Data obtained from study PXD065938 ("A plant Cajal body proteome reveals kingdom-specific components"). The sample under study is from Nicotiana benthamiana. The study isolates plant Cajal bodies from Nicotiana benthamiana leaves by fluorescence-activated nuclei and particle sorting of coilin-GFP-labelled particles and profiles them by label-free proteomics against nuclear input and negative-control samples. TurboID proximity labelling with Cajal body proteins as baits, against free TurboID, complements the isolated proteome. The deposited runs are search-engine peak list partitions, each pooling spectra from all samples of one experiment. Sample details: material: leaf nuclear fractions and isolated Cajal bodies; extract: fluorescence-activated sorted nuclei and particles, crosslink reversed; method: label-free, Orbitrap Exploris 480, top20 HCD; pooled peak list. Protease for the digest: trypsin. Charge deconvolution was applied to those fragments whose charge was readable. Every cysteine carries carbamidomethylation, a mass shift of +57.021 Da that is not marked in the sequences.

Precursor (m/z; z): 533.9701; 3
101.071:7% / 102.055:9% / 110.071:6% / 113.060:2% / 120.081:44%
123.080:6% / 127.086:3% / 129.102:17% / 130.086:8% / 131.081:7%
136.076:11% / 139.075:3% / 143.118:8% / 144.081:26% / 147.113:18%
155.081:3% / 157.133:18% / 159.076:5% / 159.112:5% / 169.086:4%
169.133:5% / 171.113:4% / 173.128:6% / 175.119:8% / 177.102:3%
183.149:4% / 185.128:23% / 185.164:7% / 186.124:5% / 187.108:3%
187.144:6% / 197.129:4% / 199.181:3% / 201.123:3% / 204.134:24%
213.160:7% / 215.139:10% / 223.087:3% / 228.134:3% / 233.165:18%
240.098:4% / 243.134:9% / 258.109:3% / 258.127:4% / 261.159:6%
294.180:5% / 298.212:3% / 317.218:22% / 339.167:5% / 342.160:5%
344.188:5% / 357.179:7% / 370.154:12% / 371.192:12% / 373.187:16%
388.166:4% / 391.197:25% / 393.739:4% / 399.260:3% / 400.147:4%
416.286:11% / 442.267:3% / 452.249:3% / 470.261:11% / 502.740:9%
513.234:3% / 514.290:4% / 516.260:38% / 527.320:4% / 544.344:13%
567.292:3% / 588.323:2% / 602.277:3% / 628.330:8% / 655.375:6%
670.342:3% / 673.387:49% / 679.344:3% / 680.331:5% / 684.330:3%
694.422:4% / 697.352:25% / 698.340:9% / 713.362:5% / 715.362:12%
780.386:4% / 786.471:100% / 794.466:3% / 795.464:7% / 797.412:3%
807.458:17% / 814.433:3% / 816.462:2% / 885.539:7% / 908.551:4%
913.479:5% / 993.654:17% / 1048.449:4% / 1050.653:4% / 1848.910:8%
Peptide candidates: {"IALTDNSVIEQVLGK": "99%"}
Mods: none | Elemental formula: C70H122N18O24 | Backbone bonds with an ion: 13 of 14 | Order taken from the database: I1-A2
Interpreted peaks:
* 147.113 = y1
* 204.134 = y2
* 317.218 = y3
* 159.112 = y3++
* 416.286 = y4
* 544.344 = y5
* 673.387 = y6
* 786.471 = y7
* 393.739 = y7++
* 885.539 = y8
* 185.128 = b2
* 298.212 = b3
* 399.260 = b4
* 514.290 = b5
* 628.330 = b6
* 715.362 = b7
* 814.433 = b8
* 129.102 = y1-H2O
* 130.086 = y1-NH3
* 186.124 = y2-H2O
* 187.108 = y2-NH3
* 527.320 = y5-NH3
* 655.375 = y6-H2O
* 697.352 = b7-H2O
* 698.340 = b7-NH3
* 157.133 = a2
* 143.118 = LG-CO internal
* 171.113 = LG internal
* 185.164 = VI-CO internal
* 187.144 = LT-CO internal
* 197.129 = LT-H2O internal
* 213.160 = VI internal
* 215.139 = LT internal
* 228.134 = QV internal
* 240.098 = EQ-H2O internal
* 243.134 = IE internal
* 258.109 = EQ internal
* 339.167 = EQV-H2O internal
* 357.179 = EQV internal
* 371.192 = IEQ internal
* 470.261 = VIEQ internal
* 101.071 = Q immonium
* 102.055 = E immonium